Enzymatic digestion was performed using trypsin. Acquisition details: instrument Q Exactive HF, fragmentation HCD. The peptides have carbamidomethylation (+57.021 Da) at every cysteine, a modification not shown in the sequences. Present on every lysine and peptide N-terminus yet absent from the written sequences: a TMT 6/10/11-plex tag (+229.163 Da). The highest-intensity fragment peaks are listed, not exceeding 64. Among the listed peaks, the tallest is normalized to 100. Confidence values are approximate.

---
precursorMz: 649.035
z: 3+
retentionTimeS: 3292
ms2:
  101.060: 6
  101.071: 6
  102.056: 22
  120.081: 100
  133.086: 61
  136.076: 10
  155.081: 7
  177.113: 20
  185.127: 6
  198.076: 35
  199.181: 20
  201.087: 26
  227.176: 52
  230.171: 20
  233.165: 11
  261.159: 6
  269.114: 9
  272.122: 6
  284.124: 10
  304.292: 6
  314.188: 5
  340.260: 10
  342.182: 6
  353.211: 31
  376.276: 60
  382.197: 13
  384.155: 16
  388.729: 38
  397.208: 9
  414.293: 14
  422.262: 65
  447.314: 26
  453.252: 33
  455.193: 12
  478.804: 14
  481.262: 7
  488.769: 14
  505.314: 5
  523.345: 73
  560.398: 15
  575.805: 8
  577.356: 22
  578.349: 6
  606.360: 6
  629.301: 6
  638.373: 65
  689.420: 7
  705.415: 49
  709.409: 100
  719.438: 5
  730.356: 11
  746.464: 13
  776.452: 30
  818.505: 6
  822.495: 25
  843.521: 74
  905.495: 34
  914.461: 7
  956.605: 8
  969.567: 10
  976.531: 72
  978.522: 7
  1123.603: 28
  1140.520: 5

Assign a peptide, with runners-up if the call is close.
ALYQAEAFIADFK (confidence 0.99)

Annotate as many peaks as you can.
y1: 376.28
y2: 523.35
y3: 638.37
y4: 709.41
y5: 822.50
y6: 969.57
b2: 414.29
b3: 577.36
b4: 705.42
b5: 776.45
b6: 905.50
b7: 976.53
b8: 1123.60
int. IA: 185.13
int. AE: 201.09
int. FI-CO: 233.17
int. FI: 261.16
imm(Q): 101.07
imm(E): 102.06
imm(F): 120.08
imm(Y): 136.08
intact tag: 230.17

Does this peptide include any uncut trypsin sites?
There are none.

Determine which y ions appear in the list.
y1, y2, y3, y4, y5 and y6.